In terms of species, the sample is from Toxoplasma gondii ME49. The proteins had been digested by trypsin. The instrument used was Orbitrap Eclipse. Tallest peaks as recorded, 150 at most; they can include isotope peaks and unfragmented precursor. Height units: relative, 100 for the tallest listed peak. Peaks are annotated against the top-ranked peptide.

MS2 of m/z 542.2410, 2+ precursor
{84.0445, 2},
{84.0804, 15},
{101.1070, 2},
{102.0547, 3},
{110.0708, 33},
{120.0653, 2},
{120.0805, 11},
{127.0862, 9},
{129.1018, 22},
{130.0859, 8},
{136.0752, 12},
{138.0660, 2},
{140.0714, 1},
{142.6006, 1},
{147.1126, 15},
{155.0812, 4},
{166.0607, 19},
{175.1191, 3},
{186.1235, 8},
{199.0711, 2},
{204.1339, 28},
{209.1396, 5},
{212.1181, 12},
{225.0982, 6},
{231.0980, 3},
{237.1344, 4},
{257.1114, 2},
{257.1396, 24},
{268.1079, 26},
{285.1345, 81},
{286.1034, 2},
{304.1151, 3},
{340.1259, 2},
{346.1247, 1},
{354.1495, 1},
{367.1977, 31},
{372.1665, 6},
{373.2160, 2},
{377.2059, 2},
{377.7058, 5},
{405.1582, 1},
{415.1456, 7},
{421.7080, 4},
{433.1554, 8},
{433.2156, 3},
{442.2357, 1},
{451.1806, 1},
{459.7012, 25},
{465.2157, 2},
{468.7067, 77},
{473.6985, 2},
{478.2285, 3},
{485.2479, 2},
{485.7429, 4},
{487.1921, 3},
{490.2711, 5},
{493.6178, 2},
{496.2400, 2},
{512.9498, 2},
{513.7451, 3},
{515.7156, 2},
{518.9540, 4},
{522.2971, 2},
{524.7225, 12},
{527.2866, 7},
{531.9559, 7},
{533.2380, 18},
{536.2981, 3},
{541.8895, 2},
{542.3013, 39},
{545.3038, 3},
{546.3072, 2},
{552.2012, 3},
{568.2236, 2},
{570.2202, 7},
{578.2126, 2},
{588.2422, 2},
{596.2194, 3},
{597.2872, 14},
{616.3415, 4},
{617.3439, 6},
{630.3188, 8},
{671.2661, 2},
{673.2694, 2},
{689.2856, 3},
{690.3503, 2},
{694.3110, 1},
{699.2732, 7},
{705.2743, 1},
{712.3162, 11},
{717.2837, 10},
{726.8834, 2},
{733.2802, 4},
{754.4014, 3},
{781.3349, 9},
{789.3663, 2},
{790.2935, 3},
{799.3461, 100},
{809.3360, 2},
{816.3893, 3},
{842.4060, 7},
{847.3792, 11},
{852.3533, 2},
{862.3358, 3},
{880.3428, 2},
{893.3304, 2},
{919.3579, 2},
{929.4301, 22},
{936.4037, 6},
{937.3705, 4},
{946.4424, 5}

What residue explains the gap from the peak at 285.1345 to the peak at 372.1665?
The gap is 87.0320, which matches serine (S), residue mass 87.0320.

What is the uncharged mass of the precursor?
A neutral mass of 1082.467 Da follows from (m/z − 1.00728) × 2.

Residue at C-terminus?
Lysine (K)

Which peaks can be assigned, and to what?
147.1126 [y1], 204.1339 [y2], 367.1977 [y3], 496.2400 [y4], 597.2872 [y5], 712.3162 [y6], 799.3461 [y7], 936.4037 [y8], 468.7067 [y8++], 285.1345 [b2], 372.1665 [b3], 487.1921 [b4], 588.2422 [b5], 717.2837 [b6], 880.3428 [b7], 937.3705 [b8], 129.1018 [y1-H2O], 130.0859 [y1-NH3], 186.1235 [y2-H2O], 478.2285 [y4-H2O], 694.3110 [y6-H2O], 781.3349 [y7-H2O], 459.7012 [y8-H2O++], 699.2732 [b6-H2O], 862.3358 [b7-H2O], 919.3579 [b8-H2O], 257.1396 [a2], 689.2856 [a6], 852.3533 [a7], 533.2380 [parent-H2O++], 225.0982 [int. HS], 231.0980 [int. TE], 286.1034 [int. SDT-H2O], 304.1151 [int. SDT], 340.1259 [int. HSD], 346.1247 [int. DTE], 433.1554 [int. SDTE], 451.1806 [int. TEYG], 84.0445 [imm. E-H2O], 84.0804 [imm. K-NH3], 101.1070 [imm. K], 102.0547 [imm. E], 110.0708 [imm. H], 120.0805 [imm. F], 136.0752 [imm. Y]

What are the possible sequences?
{"FHSDTEYGK": "very high, 99%"}

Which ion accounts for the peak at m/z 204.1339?
The ion y2 accounts for m/z 204.1339: the last 2 residues (GK), charge 1+.

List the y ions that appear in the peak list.
y1, y2, y3, y4, y5, y6, y7 and y8.

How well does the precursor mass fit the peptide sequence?
+0.5 ppm, based on a calculated m/z of 542.2407.